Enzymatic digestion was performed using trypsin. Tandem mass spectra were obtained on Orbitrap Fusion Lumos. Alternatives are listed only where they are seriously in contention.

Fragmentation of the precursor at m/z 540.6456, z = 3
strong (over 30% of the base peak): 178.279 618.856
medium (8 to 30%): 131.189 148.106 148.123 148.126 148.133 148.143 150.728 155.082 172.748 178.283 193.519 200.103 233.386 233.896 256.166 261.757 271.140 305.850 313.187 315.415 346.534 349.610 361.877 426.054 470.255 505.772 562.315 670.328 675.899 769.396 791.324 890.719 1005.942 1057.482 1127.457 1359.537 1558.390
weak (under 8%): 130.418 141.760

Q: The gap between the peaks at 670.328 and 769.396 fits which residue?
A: The match is valine (V): gap 99.068, residue mass 99.068.

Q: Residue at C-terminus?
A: Arginine, written R.

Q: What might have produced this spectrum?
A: AGAALILAGLVAEGHTR [very strong]

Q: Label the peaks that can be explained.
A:
- 670.328: y6+
- 769.396: y7+
- 505.772: y10++
- 562.315: y11++
- 618.856: y12++
- 200.103: b3+
- 271.140: b4+
- 256.166: internal AAL
- 313.187: internal GAAL